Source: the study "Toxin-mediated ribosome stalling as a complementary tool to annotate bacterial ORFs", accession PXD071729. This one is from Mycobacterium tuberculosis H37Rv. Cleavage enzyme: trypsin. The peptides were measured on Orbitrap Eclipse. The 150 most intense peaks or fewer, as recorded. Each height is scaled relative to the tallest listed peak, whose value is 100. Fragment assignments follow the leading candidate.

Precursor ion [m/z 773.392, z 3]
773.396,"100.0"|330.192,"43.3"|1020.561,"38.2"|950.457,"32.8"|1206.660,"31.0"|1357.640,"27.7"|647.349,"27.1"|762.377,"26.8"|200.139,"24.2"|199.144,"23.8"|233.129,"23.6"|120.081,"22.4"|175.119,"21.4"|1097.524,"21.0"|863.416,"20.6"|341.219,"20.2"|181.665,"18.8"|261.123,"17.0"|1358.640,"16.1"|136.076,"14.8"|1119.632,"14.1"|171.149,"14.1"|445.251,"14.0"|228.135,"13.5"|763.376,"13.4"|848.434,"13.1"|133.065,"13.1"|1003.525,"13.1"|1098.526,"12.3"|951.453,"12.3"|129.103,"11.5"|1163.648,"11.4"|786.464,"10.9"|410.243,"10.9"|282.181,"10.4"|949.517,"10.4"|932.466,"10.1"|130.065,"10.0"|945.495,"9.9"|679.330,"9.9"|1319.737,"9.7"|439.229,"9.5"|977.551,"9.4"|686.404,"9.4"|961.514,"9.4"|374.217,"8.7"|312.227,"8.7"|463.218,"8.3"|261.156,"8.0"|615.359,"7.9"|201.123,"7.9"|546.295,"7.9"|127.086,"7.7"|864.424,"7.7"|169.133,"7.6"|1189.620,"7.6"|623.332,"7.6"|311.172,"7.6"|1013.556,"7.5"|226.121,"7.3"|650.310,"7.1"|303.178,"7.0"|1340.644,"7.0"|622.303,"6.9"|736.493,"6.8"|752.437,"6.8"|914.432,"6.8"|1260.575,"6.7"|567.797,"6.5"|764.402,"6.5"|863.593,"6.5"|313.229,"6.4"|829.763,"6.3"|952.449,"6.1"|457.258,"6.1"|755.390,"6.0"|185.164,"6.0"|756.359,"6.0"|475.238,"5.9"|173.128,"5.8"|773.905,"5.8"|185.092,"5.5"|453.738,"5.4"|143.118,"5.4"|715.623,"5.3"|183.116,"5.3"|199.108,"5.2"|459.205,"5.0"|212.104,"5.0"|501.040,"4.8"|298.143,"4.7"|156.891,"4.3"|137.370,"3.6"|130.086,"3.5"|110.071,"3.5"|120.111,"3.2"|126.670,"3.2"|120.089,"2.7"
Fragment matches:
175.119 y(1) +R
303.178 y(2) +Q
374.217 y(3) +A
445.251 y(4) +A
546.295 y(5) +T
647.349 y(6) +T
762.377 y(7) +D
863.416 y(8) +T
950.457 y(9) +S
1097.524 y(10) +F
1260.575 y(11) +Y
1357.640 y(12) +P
679.330 y(12)²⁺
199.144 b(2) +VV
312.227 b(3) +I
848.434 b(9)
961.514 b(10) +L
171.149 a(2)
120.081 immonium F
136.076 immonium Y
763.376 y(7) M+1
864.424 y(8) M+1
951.453 y(9) M+1
952.449 y(9) M+2
1098.526 y(10) M+1
1358.640 y(12) M+1
Assignment: VVIFGAGM[Oxidation]GLPYFSTDTTAAQR - very likely
Modifications: oxidation on M8; Calculated monoisotopic mass: 2317.1413 Da; Bonds covered: 15 of 21; Source protein: Uridylate kinase (pyrH, P9WHK5); Observed mass: 2317.154 Da; Stretches of unproven order: F4-G9